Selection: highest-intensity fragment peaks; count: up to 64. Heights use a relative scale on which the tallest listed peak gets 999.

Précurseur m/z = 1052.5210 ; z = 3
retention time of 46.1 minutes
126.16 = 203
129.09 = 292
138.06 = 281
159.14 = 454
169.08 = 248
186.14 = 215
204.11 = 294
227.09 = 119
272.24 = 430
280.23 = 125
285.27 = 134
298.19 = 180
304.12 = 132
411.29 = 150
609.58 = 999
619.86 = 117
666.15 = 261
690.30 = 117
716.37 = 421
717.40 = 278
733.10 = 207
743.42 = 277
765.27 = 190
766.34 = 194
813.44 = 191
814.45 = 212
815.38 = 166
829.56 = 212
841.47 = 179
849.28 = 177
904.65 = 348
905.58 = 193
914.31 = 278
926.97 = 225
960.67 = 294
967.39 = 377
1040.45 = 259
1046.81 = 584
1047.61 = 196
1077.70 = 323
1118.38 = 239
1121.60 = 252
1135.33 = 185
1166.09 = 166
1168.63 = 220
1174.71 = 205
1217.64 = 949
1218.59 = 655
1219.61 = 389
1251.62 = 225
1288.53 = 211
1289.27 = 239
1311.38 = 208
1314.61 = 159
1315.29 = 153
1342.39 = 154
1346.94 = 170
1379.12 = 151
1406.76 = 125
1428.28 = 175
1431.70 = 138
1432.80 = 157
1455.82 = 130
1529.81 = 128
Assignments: none
Proposed peptide: no reliable match
Neutral mass: 3154.541 Da

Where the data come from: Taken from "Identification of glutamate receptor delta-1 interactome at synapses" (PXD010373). Sample: Mus musculus. Conditions of this sample: strain: Swiss; material: brain synaptic membrane fraction; time: postnatal day 15; extract: immunoprecipitation, on-bead tryptic digest. The peptides result from digestion with trypsin. Instrument: Orbitrap Fusion Lumos, HCD. The fragment scans are low resolution (about ±0.5 m/z).